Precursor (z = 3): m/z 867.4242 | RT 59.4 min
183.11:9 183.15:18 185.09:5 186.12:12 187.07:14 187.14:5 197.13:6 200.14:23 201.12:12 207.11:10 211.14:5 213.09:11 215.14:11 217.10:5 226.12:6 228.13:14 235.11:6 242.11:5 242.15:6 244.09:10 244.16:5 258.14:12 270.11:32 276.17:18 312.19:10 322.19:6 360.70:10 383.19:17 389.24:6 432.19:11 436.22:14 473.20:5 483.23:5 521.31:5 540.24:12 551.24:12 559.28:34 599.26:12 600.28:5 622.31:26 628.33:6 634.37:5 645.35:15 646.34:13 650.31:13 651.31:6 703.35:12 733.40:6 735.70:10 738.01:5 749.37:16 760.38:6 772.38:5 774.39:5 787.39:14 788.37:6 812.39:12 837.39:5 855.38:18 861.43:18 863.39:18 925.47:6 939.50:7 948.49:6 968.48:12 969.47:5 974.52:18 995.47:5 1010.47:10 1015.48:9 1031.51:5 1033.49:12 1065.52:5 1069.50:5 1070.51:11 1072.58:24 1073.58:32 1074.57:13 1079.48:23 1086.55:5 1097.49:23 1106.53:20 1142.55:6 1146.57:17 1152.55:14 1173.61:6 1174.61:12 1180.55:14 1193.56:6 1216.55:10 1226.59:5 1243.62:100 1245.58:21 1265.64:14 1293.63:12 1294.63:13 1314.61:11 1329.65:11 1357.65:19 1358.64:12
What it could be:
* M[+15.9949]RLTQGC[+57.0215]FSFLPD[+57.0215]LTDQQIEK | very likely
Molecular formula: C112H178N30O37S2; Matched intensity: 41%; From protein: Multifunctional fusion protein (rbcS, Q9TK51); Order taken from the database: M1-Q5, F10-L11, I19-K21
Peak annotations: 258.14 y2-H2O, 383.19 int LPD[+57.0215], 389.24 y3, 432.19 b7^2+, 473.20 int TDQQ, 540.24 b9-H2O^2+, 599.26 int PD[+57.0215]LTD, 622.31 y10^2+, 628.33 b5-H2O, 645.35 y5, 646.34 b5, 703.35 b6, 760.38 y6, 787.39 y13-NH3^2+, 861.43 y7, 863.39 b7, 974.52 y8, 1010.47 b8, 1033.49 b17-H2O^2+, 1079.48 b9-H2O, 1097.49 b9, 1106.53 b18^2+, 1146.57 y9, 1180.55 b10-CH4SO, 1226.59 y10-NH3, 1243.62 y10, 1293.63 b11-CH4SO, 1294.63 b11-CH4SO isotope, 1329.65 a11, 1357.65 b11

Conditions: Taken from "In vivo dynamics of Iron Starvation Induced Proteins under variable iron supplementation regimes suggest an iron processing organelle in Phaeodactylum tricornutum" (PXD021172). organism=Phaeodactylum tricornutum. Conditions of this sample: material: cells. Protease used: trypsin. Recorded on Q Exactive Plus.